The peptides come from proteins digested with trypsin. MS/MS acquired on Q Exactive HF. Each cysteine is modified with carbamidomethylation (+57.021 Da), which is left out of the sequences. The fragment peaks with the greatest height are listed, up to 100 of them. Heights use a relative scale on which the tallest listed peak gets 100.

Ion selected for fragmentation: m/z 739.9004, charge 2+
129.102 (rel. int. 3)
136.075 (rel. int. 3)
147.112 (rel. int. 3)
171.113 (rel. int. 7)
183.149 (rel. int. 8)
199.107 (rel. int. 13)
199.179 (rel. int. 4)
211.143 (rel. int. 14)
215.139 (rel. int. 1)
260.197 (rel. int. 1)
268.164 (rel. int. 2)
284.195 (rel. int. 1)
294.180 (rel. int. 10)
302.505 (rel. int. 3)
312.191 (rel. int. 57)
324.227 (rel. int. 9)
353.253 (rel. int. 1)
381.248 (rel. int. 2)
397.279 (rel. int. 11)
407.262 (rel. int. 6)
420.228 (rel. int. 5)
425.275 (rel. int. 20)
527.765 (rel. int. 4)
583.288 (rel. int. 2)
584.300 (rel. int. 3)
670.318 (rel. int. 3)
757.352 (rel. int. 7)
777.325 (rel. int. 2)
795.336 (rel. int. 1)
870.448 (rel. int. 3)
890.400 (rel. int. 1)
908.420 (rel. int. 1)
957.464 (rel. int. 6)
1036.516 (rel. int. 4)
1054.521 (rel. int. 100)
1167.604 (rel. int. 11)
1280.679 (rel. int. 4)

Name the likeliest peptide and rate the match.
TPLLPSLSSYCLK
Conf.: firm, 99%

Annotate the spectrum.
{"1054.52": "y9", "312.19": "b3", "425.28": "b4", "211.14": "int(PL)", "199.11": "b2", "397.28": "a4", "1167.60": "y10", "294.18": "b3-H2O", "324.23": "int(PLL)", "183.15": "int(PL-CO)", "171.11": "a2", "757.35": "y6", "957.46": "y8", "407.26": "b4-H2O", "420.23": "y3", "527.77": "y9 2+", "1280.68": "y11", "1036.52": "y9-H2O", "870.45": "y7", "136.08": "Y immonium", "584.30": "y10 2+", "147.11": "y1", "670.32": "y5", "129.10": "y1-H2O", "583.29": "y4", "260.20": "y2", "284.20": "a3"}

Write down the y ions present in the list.
y1, y2, y3, y4, y5, y6, y7, y8, y9, y10 and y11.

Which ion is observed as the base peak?
m/z 1054.521 is due to y9, that is, the last 9 residues (PSLSSYCLK), charge 1+.